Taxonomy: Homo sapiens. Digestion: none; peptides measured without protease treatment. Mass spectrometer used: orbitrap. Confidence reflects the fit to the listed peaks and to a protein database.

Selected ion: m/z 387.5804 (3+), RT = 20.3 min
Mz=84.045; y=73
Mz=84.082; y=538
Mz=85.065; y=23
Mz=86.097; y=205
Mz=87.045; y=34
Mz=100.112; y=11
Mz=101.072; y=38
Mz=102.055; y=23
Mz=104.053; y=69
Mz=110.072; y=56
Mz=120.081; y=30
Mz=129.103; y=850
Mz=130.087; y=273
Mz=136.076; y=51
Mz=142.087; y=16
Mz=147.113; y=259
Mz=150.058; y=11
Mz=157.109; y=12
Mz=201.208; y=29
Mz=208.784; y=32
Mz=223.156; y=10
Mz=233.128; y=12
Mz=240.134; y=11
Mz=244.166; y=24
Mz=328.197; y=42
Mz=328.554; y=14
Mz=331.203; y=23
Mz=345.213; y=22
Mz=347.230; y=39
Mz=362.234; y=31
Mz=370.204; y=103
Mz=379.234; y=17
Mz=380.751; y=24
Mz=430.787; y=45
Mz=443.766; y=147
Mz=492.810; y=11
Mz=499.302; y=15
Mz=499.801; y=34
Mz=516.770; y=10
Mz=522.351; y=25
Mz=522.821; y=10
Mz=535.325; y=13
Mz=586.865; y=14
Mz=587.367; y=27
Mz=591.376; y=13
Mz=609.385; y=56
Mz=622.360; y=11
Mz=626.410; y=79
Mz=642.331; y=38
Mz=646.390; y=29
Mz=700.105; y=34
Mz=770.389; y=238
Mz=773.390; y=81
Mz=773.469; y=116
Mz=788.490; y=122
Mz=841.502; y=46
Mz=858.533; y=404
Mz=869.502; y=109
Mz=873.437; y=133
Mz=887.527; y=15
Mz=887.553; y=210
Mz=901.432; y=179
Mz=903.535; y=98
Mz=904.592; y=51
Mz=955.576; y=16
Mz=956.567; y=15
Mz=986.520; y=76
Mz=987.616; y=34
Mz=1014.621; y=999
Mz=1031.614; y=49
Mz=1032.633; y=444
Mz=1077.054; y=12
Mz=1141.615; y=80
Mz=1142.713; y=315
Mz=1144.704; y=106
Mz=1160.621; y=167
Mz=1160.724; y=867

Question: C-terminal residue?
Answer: K, lysine.

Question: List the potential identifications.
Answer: RRLISPYKK
Chance of being right: 99%

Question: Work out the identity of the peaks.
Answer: imm K-17 at 84.082; imm L/I at 86.097; y1-18 at 129.103; y1-17 at 130.087; imm Y at 136.076; y1 at 147.113; b2^2 at 157.109; b6^2 at 362.234; b7^2 at 443.766; b8-17^2 at 499.302; b4-17 at 522.351; y4 at 535.325; b5-17 at 609.385; y5 at 622.360; b5 at 626.410; b7-17 at 869.502; b8 at 1014.621; parent at 1160.724

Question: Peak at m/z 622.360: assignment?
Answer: Ion: y5. m/z: 622.360. Corresponds to the last 5 residues (SPYKK), charge 1+.

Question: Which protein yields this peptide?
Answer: Histone acetyltransferase type B catalytic subunit (HAT1, O14929), residues 357 to 365.